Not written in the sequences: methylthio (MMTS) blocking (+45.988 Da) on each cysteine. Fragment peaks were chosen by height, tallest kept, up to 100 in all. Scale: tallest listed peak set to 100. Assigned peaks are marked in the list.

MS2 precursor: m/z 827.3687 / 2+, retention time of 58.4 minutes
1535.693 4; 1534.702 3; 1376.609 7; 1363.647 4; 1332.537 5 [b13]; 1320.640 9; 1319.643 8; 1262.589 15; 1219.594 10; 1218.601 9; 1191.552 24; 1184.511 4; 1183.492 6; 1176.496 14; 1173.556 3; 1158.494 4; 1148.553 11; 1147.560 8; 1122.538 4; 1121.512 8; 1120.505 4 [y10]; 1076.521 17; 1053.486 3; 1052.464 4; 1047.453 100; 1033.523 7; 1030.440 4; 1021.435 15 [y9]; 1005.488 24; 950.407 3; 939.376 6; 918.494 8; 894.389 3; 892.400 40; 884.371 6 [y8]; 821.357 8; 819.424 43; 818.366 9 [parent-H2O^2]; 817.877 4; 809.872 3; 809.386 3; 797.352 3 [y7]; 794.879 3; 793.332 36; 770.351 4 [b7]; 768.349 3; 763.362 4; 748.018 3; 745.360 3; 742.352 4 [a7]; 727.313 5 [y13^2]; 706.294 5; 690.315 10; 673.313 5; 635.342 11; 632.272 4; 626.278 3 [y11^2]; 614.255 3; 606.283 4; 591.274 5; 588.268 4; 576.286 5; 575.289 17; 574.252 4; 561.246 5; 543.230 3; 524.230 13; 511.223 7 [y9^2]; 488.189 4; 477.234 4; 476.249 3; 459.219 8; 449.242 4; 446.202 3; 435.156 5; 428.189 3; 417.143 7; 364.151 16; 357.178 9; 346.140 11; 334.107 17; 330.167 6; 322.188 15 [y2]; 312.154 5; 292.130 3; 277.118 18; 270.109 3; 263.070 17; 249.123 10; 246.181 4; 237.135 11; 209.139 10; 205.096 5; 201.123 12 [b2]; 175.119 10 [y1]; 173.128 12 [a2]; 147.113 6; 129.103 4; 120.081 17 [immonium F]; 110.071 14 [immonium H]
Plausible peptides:
1) SLSDMVHSDTSGDFR - very high
Modified residues: none
Backbone bonds with an ion: 8 of 14
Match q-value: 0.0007
Stretches of unproven order: S1-L2, S3-D4, D9-D13

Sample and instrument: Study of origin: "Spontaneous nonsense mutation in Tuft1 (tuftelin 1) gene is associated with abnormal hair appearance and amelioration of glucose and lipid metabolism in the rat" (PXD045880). organism=Rattus norvegicus. Proteins were proteolysed with trypsin. Instrument = Orbitrap Exploris 480; fragmentation = HCD.